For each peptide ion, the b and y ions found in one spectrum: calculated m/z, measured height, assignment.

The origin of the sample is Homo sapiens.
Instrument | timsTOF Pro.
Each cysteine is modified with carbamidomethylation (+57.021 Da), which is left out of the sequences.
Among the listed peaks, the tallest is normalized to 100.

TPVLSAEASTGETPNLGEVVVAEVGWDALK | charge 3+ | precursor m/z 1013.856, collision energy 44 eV
331.234 60 y3
411.260 31 b4
446.261 50 y4
498.292 56 b5
569.329 63 b6
632.340 73 y5
643.361 49 y12^2+
689.362 100 y6
698.372 37 b7
769.409 42 b8
788.430 5 y7
856.441 40 b9
898.483 70 y17^2+
917.473 47 y8
949.007 54 y18^2+
957.489 34 b10
988.510 35 y9
1013.528 56 y19^2+
1014.510 50 b11
1087.578 53 y10
1136.079 43 y22^2+
1143.553 26 b12
1186.647 23 y11
1244.600 72 b13
1285.715 19 y12
1414.758 5 y13
1471.779 28 y14

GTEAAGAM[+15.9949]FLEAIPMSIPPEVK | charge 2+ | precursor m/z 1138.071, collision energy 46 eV
472.277 100 y4
558.252 86 b7
569.329 80 y5
682.413 87 y6
705.287 55 b8
852.356 50 b9
965.440 43 b10
997.539 54 y9
1094.482 50 b11
1110.623 46 y10
1181.660 36 y11
1278.604 73 b13
1423.786 46 y13

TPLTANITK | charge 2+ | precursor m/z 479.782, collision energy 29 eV
199.108 100 b2
312.192 62 b3
361.245 57 y3
475.287 61 y4
546.325 41 y5
647.372 73 y6
760.456 60 y7
857.509 26 y8

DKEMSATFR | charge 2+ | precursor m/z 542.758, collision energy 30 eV
244.129 60 b2
322.187 100 y2
373.172 44 b3
423.235 68 y3
494.272 60 y4
581.304 74 y5
591.244 16 b5
712.345 51 y6
841.387 55 y7

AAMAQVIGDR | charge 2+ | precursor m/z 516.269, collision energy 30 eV
274.122 28 b3
345.159 50 b4
347.167 29 y3
460.251 38 y4
559.320 91 y5
572.286 20 b6
687.378 100 y6
742.392 28 b8
758.416 91 y7
889.456 13 y8

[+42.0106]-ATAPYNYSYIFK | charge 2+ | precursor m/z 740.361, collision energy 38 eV
215.103 85 b2
383.193 78 b4
570.329 60 y4
657.361 100 y5
660.299 61 b6
820.424 68 y6
823.362 49 b7
934.467 59 y7
1097.530 16 y8
1194.583 9 y9

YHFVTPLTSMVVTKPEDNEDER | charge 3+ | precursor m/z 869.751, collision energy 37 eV
301.130 62 b2
304.162 55 y2
419.188 43 y3
448.198 58 b3
502.202 29 y8^2+
547.266 44 b4
589.289 26 b10^2+
616.773 69 y10^2+
638.823 34 b11^2+
648.314 19 b5
662.274 21 y5
666.307 80 y11^2+
688.358 42 b12^2+
777.301 44 y6
906.344 61 y7
973.490 87 b17^2+
980.470 43 y17^2+
1003.396 37 y8
1030.994 44 y18^2+
1046.531 27 b9
1080.528 77 y19^2+
1131.491 49 y9
1152.546 31 b20^2+
1154.062 100 y20^2+
1232.539 24 y10
1276.639 48 b11
1331.607 44 y11
1375.708 38 b12
1430.676 25 y12
1476.755 63 b13